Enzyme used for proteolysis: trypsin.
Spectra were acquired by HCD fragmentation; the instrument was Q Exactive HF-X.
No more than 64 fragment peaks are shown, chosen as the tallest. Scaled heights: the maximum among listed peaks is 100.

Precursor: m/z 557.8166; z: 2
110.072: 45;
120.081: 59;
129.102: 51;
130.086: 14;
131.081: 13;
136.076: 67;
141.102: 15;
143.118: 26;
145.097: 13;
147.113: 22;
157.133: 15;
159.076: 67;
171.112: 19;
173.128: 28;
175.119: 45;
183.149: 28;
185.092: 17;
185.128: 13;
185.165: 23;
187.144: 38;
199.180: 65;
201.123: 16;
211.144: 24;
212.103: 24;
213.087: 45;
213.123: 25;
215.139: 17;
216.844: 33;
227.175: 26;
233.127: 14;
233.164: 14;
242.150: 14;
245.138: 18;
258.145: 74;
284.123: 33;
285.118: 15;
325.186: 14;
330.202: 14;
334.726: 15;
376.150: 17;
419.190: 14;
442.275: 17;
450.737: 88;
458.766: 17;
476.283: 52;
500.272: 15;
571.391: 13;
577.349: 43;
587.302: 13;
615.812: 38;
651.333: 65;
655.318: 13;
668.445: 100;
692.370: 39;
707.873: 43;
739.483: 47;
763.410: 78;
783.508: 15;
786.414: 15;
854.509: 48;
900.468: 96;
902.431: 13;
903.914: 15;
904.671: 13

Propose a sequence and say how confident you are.
YPDAPAILVR
P(correct): 0.99

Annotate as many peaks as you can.
175.119 is y1, 571.391 is y5, 668.445 is y6, 334.726 is y6^2, 739.483 is y7, 854.509 is y8, 476.283 is y9^2, 376.150 is b3, 233.127 is a2, 284.123 is internal-PDA, 136.076 is imm. Y

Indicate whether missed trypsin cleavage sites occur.
No site was missed.

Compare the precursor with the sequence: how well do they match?
Error in ppm: +0.4 (calculated m/z 557.8164).

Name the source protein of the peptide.
Methylthioribulose-1-phosphate dehydratase (MDE1, A0A0F7SL87), residues 192 to 201.

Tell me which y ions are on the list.
y1, y5, y6, y7, y8 and y9.